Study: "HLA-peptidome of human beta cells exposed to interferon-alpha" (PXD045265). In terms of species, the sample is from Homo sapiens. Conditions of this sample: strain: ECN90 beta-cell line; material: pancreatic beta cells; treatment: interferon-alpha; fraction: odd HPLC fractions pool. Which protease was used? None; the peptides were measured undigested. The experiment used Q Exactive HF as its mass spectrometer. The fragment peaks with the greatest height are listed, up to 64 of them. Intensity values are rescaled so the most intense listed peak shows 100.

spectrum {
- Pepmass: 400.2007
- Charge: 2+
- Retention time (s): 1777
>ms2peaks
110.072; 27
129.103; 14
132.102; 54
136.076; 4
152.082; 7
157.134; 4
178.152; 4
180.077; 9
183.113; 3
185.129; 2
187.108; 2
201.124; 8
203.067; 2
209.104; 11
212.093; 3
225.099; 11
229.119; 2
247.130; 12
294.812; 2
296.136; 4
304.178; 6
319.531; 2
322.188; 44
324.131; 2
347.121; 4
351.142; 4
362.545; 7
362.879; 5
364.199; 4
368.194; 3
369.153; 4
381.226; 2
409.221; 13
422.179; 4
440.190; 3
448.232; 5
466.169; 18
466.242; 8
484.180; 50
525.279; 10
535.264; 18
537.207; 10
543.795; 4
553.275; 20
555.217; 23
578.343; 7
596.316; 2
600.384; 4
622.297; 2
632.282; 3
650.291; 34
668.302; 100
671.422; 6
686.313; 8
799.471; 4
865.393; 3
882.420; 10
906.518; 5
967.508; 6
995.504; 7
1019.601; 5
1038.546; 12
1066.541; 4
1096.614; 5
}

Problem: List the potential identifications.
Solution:
#1 LAHSGSDL (99%)

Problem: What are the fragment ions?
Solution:
ion	m/z
b7	668.302
y1	132.102
b3	322.188
b7-H2O	650.291
immonium H	110.072
b6	553.275
b6-H2O	535.264
b4	409.221
y2	247.130
internal-HS	225.099
internal-AH	209.104
a6	525.279
b5	466.242
y7	686.313
b3-H2O	304.178
b5-H2O	448.232
internal-HSGS	369.153
internal-AHS	296.136
a2	157.134
internal-SGSD	347.121
b2	185.129
y2-H2O	229.119
internal-SD	203.067
a4	381.226